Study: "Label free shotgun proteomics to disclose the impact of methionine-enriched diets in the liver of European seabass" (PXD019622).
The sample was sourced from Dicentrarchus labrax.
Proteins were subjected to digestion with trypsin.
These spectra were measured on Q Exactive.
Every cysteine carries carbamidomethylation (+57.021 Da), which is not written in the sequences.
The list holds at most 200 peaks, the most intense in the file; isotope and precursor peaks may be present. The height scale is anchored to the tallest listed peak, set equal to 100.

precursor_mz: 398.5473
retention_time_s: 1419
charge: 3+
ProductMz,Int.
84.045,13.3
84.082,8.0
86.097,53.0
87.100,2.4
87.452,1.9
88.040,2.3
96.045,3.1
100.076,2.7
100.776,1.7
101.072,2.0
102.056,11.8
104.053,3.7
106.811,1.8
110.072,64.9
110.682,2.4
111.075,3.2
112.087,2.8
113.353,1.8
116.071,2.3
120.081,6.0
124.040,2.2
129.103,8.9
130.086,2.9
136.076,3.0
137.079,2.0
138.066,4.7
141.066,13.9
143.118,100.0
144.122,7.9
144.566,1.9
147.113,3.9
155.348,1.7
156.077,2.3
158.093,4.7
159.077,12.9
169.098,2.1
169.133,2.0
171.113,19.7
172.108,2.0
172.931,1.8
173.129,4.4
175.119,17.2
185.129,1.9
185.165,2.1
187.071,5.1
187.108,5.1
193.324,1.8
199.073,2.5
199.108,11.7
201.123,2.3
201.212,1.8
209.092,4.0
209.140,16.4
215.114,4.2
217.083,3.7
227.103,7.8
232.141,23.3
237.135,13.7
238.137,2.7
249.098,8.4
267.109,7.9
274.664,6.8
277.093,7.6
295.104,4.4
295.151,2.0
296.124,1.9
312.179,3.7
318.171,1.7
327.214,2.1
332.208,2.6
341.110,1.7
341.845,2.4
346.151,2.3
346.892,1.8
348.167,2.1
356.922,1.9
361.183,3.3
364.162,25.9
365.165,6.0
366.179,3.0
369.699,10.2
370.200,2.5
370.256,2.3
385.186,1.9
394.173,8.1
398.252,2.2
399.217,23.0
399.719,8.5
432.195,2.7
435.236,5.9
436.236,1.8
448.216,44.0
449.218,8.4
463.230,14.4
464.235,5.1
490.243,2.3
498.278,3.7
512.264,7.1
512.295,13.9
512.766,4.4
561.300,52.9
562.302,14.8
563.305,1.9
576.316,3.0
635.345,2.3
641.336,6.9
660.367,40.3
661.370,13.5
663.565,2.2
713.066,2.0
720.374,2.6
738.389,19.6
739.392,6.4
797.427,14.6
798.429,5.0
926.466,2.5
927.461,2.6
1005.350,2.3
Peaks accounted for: y(1) +R at 175.119; y(2) +G at 232.141; y(3) +E at 361.183; y(4) +S at 448.216; y(5) +I at 561.300; y(6) +V at 660.367; y(7) +H at 797.427; y(8) +E at 926.466; y(9)++ +P at 512.264; y(9)+++ at 341.845; b(2) +AV at 171.113; y(1)-NH3 at 158.093; y(2)-NH3 at 215.114; a(2) at 143.118; internal EG-CO at 159.077; internal IS-CO at 173.129; internal EG at 187.071; internal SE-H2O at 199.073; internal PE-CO at 199.108; internal IS at 201.123; internal PE-H2O at 209.092; internal HV-CO at 209.140; internal SE at 217.083; internal PE at 227.103; internal HV at 237.135; internal EH-H2O at 249.098; internal EH at 267.109; internal PEH-H2O at 346.151; internal EHV-H2O at 348.167; internal PEH at 364.162; internal EHV at 366.179; internal VPEH at 463.230; internal PEHVI at 576.316; immonium E-H2O at 84.045; immonium L/I at 86.097; immonium E at 102.056; immonium H at 110.072; immonium R-NH3 at 112.087; immonium L/I 13C at 87.100; immonium H 13C at 111.075; a(2) 13C at 144.122; internal HV 13C at 238.137; internal PEH 13C at 365.165; y(4) 13C at 449.218; internal VPEH 13C at 464.235; y(9)++ 13C at 512.766; y(5) 13C at 562.302; y(5) 13C2 at 563.305; y(6) 13C at 661.370; y(7) 13C at 798.429
Top candidate: AVPEHVISEGR (99%)
Elemental formula: C51H84N16O17 | Precursor mass error: +0.0 ppm | Matched intensity: 72% | Bonds covered: 9 of 10 | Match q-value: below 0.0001 | Observed mass: 1192.620 Da | Order not shown by the fragments: A1-V2